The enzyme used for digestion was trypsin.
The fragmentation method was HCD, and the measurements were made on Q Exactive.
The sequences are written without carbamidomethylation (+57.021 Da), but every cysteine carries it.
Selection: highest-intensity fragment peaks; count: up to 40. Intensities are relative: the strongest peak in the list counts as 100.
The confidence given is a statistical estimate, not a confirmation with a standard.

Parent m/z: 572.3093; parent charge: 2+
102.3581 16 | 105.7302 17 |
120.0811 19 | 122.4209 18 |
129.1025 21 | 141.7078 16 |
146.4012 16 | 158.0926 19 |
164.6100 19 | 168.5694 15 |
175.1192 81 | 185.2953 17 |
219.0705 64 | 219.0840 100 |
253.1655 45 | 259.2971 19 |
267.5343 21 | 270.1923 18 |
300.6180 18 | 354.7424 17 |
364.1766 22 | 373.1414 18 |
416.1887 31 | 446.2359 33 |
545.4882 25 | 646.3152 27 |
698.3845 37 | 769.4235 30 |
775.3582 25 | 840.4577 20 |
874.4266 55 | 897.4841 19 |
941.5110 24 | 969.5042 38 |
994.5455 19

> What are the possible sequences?
LRVEAEAAER - 99%

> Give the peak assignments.
mz,ion
158.0926,y1-NH3
175.1192,y1
253.1655,b2-NH3
270.1923,b2
446.2359,y4
646.3152,y6
698.3845,b6
769.4235,b7
775.3582,y7
840.4577,b8
874.4266,y8
941.5110,a9
969.5042,b9

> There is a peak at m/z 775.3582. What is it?
The identity of the m/z 775.3582 peak is y7: the last 7 residues (EAEAAER), charge 1+.

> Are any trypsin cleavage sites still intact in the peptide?
Number missed: 1, directly after R2.

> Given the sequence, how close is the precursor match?
The error is -0.3 ppm relative to the theoretical m/z of 572.3095.